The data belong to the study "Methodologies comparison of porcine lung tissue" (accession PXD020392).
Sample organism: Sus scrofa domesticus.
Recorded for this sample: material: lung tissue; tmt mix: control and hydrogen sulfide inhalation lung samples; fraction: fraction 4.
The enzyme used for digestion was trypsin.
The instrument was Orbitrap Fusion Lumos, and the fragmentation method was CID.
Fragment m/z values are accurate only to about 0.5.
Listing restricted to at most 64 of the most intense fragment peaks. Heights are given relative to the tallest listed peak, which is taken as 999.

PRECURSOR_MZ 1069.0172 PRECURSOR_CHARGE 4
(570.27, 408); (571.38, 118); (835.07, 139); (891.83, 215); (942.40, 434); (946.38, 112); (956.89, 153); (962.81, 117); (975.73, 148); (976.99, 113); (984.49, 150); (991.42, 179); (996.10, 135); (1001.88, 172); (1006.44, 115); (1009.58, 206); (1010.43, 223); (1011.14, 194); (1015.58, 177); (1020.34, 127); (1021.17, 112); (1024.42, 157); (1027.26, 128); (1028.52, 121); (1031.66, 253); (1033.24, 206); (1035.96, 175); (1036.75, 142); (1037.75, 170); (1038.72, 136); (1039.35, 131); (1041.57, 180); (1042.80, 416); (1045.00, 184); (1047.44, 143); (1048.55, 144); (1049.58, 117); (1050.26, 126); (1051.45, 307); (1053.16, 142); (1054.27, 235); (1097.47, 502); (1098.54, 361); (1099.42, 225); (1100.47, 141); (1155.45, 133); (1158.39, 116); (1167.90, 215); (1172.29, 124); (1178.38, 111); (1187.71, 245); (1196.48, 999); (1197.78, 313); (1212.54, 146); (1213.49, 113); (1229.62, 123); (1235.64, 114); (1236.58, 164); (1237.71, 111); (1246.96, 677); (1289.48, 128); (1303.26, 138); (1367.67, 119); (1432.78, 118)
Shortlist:
1. [TMT6plex]-NILPDEGEPTDEEITGDISDSMDFVLLNFAEM[Oxidation]NK[TMT6plex] (confidence 90%)
PTMs: a TMT 6/10/11-plex tag on the N-terminus, oxidation on M32 and a TMT 6/10/11-plex tag on K34; Calculated monoisotopic mass: 4272.0383 Da; Cleavages seen: 7 of 33
Ion assignments:
y19++	1196.48
y20++	1246.96
b8+	1097.47
b3+	570.27
y6+	984.49
y21++	1303.26
y22++	1367.67
b3+ isotope	571.38